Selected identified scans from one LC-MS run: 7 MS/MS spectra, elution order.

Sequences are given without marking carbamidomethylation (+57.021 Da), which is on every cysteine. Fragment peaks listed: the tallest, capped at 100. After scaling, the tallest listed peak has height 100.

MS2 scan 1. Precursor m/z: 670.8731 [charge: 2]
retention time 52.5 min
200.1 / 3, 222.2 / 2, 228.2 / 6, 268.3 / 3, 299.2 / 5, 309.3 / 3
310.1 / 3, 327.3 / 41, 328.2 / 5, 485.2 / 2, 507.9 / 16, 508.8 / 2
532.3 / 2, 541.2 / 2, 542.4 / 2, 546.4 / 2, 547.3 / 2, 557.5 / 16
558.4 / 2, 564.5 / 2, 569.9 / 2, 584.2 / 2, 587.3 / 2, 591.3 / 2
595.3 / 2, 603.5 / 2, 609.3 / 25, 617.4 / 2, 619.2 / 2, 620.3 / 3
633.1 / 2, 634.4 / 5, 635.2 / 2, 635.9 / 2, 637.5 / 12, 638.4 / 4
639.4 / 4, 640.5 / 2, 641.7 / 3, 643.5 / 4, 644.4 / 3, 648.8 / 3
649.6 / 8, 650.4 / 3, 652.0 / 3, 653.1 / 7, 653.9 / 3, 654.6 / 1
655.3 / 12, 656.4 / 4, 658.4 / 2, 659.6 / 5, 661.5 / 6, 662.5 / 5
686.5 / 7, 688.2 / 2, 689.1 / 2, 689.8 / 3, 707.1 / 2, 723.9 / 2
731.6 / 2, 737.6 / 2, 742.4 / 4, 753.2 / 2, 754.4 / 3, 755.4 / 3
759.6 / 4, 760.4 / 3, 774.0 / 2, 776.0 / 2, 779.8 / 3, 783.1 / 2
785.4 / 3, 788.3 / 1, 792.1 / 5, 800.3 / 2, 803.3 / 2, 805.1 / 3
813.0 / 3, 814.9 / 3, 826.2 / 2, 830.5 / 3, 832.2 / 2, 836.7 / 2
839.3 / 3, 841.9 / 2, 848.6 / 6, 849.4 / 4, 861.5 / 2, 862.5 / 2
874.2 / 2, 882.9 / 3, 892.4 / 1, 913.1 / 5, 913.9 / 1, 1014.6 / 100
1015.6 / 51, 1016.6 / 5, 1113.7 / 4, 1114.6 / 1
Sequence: NLVPYVPGEQPK
Reliability: 90%
Monoisotopic mass: 1339.7136 Da; Precursor error: +13.4 ppm; Bond coverage: 3 of 11; Order taken from the database: N1-L2, P4-V6, P7-K12
Peak assignments: 200.1 is a(2), 228.2 is b(2), 299.2 is a(3), 309.3 is b(3)-H2O, 327.3 is b(3), 507.9 is y(9)++, 557.5 is y(10)++, 655.3 is y(6), 656.4 is y(6) iso1, 686.5 is b(6), 1014.6 is y(9), 1015.6 is y(9) iso1, 1113.7 is y(10), 1114.6 is y(10) iso1

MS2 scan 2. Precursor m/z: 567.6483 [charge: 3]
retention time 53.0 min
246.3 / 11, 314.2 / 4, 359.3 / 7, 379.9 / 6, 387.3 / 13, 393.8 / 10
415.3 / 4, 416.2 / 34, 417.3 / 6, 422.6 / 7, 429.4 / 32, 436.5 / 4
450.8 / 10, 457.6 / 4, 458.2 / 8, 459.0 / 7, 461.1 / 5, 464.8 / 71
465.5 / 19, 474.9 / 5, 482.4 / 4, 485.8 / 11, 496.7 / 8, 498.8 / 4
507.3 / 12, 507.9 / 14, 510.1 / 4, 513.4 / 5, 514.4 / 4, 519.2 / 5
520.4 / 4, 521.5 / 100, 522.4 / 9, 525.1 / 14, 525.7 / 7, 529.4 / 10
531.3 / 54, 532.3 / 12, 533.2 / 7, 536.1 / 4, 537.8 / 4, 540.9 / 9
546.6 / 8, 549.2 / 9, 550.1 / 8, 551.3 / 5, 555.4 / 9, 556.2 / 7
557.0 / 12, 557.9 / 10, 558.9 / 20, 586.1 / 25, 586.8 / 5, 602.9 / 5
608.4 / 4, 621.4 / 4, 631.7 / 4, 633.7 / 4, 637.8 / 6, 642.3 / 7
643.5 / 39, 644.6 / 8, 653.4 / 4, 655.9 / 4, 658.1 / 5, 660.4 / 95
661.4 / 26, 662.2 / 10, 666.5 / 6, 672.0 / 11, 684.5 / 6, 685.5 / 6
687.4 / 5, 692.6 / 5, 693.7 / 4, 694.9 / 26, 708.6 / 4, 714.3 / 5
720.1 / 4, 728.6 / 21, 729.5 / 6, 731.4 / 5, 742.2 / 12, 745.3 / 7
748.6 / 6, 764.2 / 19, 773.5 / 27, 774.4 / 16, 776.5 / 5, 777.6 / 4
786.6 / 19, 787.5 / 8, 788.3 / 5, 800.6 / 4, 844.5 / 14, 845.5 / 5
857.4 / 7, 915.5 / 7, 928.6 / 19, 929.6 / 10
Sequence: GAPGHPAVVAAIEDGIAR
Reliability: 99%
Monoisotopic mass: 1699.9006 Da; Precursor error: +13.2 ppm; Bond coverage: 10 of 17; Order taken from the database: G1-V8
Peak assignments: 246.3 is y(2), 359.3 is y(3), 387.3 is y(7)++, 393.8 is b(9)++, 416.2 is y(4), 417.3 is y(4) iso1, 429.4 is b(10)++, 458.2 is y(9)++, 464.8 is b(11)++, 507.9 is y(10)++, 513.4 is y(5)-H2O, 521.5 is b(12)++, 531.3 is y(5), 532.3 is y(5) iso1, 586.1 is b(13)++, 642.3 is y(6)-H2O, 643.5 is b(14)++, 660.4 is y(6), 661.4 is y(6) iso1, 672.0 is b(15)++, 687.4 is b(8), 728.6 is b(16)++, 764.2 is b(17)++, 773.5 is y(7), 774.4 is y(7) iso1, 844.5 is y(8), 845.5 is y(8) iso1, 857.4 is b(10), 915.5 is y(9), 928.6 is b(11), 929.6 is b(11) iso1

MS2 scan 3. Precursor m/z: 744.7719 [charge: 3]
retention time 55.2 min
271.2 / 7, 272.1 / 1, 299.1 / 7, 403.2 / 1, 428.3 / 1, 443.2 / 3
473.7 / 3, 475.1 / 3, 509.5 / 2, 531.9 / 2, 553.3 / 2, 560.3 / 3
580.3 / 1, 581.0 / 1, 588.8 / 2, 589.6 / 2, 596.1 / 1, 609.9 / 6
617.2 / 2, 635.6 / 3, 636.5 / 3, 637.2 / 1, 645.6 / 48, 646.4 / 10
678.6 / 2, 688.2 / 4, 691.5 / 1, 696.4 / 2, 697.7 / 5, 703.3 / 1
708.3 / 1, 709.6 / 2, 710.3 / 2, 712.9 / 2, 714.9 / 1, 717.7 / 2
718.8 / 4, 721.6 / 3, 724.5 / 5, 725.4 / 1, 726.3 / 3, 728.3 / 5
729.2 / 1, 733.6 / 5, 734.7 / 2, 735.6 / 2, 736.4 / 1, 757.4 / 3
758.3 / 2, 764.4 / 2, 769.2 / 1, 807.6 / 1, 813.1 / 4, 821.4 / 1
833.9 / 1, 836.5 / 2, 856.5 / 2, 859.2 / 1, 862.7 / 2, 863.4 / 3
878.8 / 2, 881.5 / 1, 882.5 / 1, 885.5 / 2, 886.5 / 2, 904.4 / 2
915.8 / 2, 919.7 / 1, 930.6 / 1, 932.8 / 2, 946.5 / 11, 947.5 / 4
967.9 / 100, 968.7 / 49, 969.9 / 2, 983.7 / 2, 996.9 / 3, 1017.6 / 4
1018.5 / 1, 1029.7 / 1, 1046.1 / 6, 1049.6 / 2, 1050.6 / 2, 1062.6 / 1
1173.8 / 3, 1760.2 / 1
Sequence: AAGVPIVVAVNKIDKPAADLDR
Reliability: 99%
Monoisotopic mass: 2231.2638 Da; Precursor error: +13.5 ppm; Bond coverage: 6 of 21; Order taken from the database: A1-V4, P5-V7, V8-K12, I13-D14, P16-D19, L20-R22
Peak assignments: 271.2 is a(4), 299.1 is b(4), 443.2 is y(8)++, 560.3 is b(12)++, 645.6 is y(18)+++, 757.4 is y(7), 813.1 is y(15)++, 915.8 is b(19)++, 967.9 is y(18)++

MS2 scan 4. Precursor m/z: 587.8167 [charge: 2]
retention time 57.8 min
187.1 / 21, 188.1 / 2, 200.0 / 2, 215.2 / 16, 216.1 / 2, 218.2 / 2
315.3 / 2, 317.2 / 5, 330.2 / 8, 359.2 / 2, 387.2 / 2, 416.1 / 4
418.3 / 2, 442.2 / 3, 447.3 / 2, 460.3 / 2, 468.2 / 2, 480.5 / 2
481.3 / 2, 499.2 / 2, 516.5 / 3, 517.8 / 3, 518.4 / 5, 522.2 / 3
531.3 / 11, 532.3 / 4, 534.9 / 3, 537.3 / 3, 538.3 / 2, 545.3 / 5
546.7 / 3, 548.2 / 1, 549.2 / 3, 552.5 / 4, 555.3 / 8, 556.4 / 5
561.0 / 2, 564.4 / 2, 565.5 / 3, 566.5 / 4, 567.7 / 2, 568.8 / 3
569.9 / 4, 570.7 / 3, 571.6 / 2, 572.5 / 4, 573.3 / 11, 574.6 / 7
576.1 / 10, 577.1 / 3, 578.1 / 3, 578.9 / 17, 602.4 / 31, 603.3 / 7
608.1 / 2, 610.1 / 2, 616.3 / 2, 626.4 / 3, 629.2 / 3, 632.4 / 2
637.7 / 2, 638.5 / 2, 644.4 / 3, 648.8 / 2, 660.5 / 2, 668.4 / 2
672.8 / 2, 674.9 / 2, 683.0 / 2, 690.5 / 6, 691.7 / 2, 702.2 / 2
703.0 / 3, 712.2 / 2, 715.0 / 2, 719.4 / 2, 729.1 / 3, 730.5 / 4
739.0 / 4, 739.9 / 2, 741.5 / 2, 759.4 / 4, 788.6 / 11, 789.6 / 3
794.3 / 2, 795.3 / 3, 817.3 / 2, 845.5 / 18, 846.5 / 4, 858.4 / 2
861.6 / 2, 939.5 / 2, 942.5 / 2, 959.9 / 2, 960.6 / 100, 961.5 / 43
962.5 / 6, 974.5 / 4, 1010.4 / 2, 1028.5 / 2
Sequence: TIDGWADVVAK
Reliability: 99%
Monoisotopic mass: 1173.6030 Da; Precursor error: +13.5 ppm; Bond coverage: 7 of 10; Order taken from the database: T1-I2, V9-K11
Peak assignments: 187.1 is a(2), 215.2 is b(2), 317.2 is y(3), 330.2 is b(3), 387.2 is b(4), 531.3 is y(5), 532.3 is y(5) iso1, 545.3 is a(5), 555.3 is b(5)-H2O, 573.3 is b(5), 578.9 is precursor-H2O++, 602.4 is y(6), 603.3 is y(6) iso1, 626.4 is b(6)-H2O, 644.4 is b(6), 759.4 is b(7), 788.6 is y(7), 789.6 is y(7) iso1, 845.5 is y(8), 846.5 is y(8) iso1, 858.4 is b(8), 939.5 is b(9)-H2O, 960.6 is y(9), 961.5 is y(9) iso1

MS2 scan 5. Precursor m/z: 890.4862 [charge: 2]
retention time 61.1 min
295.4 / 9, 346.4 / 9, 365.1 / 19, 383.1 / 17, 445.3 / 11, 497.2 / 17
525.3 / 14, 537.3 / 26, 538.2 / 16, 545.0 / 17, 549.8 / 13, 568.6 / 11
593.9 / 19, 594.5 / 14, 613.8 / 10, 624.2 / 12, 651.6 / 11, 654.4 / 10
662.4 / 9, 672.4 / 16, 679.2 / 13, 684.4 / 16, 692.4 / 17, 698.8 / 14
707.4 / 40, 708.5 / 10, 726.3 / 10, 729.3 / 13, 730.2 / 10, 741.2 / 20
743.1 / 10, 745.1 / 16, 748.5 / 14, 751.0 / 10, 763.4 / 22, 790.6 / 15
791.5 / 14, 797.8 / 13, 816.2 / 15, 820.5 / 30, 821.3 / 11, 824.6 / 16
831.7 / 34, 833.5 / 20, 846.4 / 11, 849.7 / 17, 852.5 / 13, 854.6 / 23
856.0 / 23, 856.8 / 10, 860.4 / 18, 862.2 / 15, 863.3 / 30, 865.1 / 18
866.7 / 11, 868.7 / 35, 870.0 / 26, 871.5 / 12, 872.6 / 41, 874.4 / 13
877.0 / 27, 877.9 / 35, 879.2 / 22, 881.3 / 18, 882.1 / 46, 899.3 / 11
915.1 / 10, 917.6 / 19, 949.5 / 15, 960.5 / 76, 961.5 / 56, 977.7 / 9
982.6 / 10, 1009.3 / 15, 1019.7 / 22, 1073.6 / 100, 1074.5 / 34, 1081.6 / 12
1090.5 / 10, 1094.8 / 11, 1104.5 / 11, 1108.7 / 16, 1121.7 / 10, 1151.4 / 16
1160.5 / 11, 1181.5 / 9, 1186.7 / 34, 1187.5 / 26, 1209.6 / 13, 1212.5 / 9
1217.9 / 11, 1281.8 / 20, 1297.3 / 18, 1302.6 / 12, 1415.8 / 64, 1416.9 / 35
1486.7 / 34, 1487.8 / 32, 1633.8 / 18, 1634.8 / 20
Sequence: RAVAGTQFEILNDAFK
Reliability: 99%
Monoisotopic mass: 1778.9315 Da; Precursor error: +14.8 ppm; Bond coverage: 8 of 15; Order taken from the database: R1-Q7, N12-D13
Peak assignments: 365.1 is y(3), 684.4 is b(7), 707.4 is y(6), 708.5 is y(6) iso1, 820.5 is y(7), 821.3 is y(7) iso1, 831.7 is b(8), 949.5 is y(8), 960.5 is b(9), 961.5 is b(9) iso1, 1073.6 is b(10), 1074.5 is b(10) iso1, 1186.7 is b(11), 1187.5 is b(11) iso1, 1415.8 is b(13), 1416.9 is b(13) iso1, 1486.7 is b(14), 1487.8 is b(14) iso1, 1633.8 is b(15), 1634.8 is b(15) iso1

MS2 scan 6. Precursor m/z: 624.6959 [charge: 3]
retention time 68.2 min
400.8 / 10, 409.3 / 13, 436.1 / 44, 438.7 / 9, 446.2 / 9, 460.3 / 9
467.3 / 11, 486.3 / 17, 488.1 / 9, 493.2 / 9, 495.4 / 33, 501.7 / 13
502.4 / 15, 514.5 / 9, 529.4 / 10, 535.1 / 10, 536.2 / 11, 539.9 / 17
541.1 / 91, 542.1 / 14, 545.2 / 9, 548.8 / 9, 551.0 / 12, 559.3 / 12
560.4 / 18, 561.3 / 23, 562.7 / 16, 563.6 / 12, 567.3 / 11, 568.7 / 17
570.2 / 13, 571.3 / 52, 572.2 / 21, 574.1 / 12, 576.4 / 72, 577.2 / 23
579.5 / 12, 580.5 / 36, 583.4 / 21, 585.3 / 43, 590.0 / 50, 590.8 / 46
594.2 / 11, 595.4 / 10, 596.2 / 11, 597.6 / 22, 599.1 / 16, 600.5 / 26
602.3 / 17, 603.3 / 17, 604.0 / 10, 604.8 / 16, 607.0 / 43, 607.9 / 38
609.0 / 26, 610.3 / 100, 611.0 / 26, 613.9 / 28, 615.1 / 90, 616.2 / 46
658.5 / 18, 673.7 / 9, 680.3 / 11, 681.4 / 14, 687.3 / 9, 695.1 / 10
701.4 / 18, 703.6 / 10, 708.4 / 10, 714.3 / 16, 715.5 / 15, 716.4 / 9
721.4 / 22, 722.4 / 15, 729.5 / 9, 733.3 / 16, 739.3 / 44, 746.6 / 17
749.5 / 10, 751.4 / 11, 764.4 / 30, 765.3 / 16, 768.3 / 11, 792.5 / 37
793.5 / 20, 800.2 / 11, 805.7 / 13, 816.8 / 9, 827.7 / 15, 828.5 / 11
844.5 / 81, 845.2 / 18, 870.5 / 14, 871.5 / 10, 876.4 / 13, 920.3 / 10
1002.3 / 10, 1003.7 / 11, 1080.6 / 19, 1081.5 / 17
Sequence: GQPIPEVAPLPGEIVVEK
Reliability: 90%
Monoisotopic mass: 1871.0404 Da; Precursor error: +13.6 ppm; Bond coverage: 7 of 17; Order taken from the database: G1-Q2, P3-I4, E6-V7, P9-L10, P11-V15, V16-K18
Peak assignments: 493.2 is b(5), 541.1 is y(10)++, 576.4 is y(11)++, 721.4 is b(7), 739.3 is y(14)++, 749.5 is b(15)++, 792.5 is b(8), 793.5 is b(8) iso1, 844.5 is y(16)++, 870.5 is y(8), 1080.6 is y(10)

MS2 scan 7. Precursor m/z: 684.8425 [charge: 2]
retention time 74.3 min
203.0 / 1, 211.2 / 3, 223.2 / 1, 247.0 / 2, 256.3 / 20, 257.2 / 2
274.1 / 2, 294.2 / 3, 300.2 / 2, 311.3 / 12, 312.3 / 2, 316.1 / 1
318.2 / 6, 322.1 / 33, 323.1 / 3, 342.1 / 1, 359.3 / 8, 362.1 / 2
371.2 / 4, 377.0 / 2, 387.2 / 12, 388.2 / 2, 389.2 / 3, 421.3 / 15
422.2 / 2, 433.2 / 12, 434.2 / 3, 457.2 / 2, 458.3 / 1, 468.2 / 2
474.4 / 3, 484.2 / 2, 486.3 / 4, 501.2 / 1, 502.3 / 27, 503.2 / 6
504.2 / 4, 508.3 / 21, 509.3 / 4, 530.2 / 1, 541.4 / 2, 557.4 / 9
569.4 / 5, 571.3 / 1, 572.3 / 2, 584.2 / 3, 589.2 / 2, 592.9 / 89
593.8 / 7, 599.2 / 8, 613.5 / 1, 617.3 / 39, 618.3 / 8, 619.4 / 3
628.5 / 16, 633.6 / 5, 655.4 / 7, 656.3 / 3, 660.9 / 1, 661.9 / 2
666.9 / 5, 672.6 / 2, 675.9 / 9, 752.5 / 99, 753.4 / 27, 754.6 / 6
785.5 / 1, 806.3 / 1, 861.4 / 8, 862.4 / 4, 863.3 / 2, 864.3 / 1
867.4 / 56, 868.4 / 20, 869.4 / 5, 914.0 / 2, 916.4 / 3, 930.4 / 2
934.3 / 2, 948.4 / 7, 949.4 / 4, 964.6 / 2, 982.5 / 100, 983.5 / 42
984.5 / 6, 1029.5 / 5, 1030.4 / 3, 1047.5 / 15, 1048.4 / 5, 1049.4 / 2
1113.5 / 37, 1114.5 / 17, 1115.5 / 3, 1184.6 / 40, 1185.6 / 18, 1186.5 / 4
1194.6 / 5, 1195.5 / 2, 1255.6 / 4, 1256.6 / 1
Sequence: LAAMDDPFSVFR
Reliability: 99%
Monoisotopic mass: 1367.6544 Da; Precursor error: +11.7 ppm; Bond coverage: 11 of 11; Order taken from the database: none
Peak assignments: 256.3 is b(3), 322.1 is y(2), 359.3 is a(4), 387.2 is b(4), 388.2 is b(4) iso1, 421.3 is y(3), 422.2 is y(3) iso1, 484.2 is b(5)-H2O, 502.3 is b(5), 503.2 is b(5) iso1, 508.3 is y(4), 509.3 is y(4) iso1, 557.4 is y(9)++, 592.9 is y(10)++, 599.2 is b(6)-H2O, 617.3 is b(6), 618.3 is b(6) iso1, 628.5 is y(11)++, 655.4 is y(5), 656.3 is y(5) iso1, 675.9 is precursor-H2O++, 752.5 is y(6), 753.4 is y(6) iso1, 861.4 is b(8), 862.4 is b(8) iso1, 867.4 is y(7), 868.4 is y(7) iso1, 948.4 is b(9), 949.4 is b(9) iso1, 982.5 is y(8), 983.5 is y(8) iso1, 1029.5 is b(10)-H2O, 1030.4 is b(10)-H2O iso1, 1047.5 is b(10), 1048.4 is b(10) iso1, 1113.5 is y(9), 1114.5 is y(9) iso1, 1184.6 is y(10), 1185.6 is y(10) iso1, 1194.6 is b(11), 1195.5 is b(11) iso1, 1255.6 is y(11), 1256.6 is y(11) iso1

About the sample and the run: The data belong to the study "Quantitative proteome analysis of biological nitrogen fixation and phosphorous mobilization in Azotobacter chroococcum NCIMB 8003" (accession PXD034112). The sample: organism: Azotobacter chroococcum; strain: NCIMB 8003; material: cells. For digestion, trypsin was used. Fragmentation: CID; instrument: Orbitrap Fusion. Fragment m/z values are accurate only to about 0.5.